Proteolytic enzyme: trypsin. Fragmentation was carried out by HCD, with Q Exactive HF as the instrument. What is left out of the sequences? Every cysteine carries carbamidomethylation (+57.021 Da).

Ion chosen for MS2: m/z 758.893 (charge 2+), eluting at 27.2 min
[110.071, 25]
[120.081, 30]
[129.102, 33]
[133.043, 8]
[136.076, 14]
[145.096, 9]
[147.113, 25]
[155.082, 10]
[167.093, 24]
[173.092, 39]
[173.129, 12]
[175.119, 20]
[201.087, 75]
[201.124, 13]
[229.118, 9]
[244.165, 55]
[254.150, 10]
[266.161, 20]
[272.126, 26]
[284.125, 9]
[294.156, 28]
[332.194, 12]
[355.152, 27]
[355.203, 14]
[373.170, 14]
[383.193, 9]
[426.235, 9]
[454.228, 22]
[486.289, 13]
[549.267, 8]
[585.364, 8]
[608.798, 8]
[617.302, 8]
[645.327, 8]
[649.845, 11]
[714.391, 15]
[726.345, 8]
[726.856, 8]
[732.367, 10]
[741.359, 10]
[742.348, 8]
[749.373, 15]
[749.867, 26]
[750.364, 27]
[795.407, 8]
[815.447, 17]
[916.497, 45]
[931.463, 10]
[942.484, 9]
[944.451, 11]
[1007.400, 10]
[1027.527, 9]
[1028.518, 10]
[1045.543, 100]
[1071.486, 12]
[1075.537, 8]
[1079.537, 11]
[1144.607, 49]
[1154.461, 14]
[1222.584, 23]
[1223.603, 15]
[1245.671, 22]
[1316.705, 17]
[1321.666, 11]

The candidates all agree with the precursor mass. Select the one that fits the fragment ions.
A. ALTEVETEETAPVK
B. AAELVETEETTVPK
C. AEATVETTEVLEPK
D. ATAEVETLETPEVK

Answer: C

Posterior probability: 99%
Identified fragments: {"129.10": "y(1)-H2O", "147.11": "y(1)", "173.09": "a(2)", "173.13": "int TV-CO", "201.09": "b(2)", "201.12": "int TV", "229.12": "int VE", "244.17": "y(2)", "272.13": "b(3)", "355.20": "y(3)-H2O", "373.17": "b(4)", "454.23": "b(5)-H2O", "486.29": "y(4)", "585.36": "y(5)", "649.85": "y(12)-H2O 2+", "714.39": "y(6)", "750.36": "parent-NH3 2+", "815.45": "y(7)", "916.50": "y(8)", "1027.53": "y(9)-H2O", "1028.52": "y(9)-NH3", "1045.54": "y(9)", "1144.61": "y(10)", "1245.67": "y(11)", "1316.71": "y(12)"}